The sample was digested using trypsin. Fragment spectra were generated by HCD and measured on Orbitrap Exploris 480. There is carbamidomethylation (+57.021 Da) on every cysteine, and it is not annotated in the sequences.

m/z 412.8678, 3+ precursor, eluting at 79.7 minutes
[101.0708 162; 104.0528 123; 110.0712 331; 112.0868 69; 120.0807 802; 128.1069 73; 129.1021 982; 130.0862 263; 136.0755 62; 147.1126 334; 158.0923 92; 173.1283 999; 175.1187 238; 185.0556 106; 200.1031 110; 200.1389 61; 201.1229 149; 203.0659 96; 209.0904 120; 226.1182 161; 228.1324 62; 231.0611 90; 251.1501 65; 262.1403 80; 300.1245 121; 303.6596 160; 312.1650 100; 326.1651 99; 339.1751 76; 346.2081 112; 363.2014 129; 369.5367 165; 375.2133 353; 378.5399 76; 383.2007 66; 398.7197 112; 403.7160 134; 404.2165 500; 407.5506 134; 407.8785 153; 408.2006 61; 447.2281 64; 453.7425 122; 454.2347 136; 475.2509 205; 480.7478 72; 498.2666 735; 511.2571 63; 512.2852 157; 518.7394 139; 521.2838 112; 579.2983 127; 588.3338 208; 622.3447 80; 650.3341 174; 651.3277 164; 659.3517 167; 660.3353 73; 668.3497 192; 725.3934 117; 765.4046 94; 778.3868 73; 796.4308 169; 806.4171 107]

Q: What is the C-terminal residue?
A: Lysine (K)

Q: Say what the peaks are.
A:
147.1126: y1 +K
262.1403: y2 +D
512.2852: y4 +HI
659.3517: y5 +F
806.4171: y6 +F
403.7160: y6^2+
518.7394: y8^2+ +DD
201.1229: b2 +SI
129.1021: y1-H2O
130.0862: y1-NH3
173.1283: a2
110.0712: imm. H
120.0807: imm. F

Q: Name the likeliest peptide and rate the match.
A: SIDDFFHIDK - 0.99
Likely co-fragmented peptide: DKAQAHIEAGAK/3 at m/z 413.55, with y4 346.2081, y5 475.2509, y6 588.3338, y7 725.3934, y8 796.4308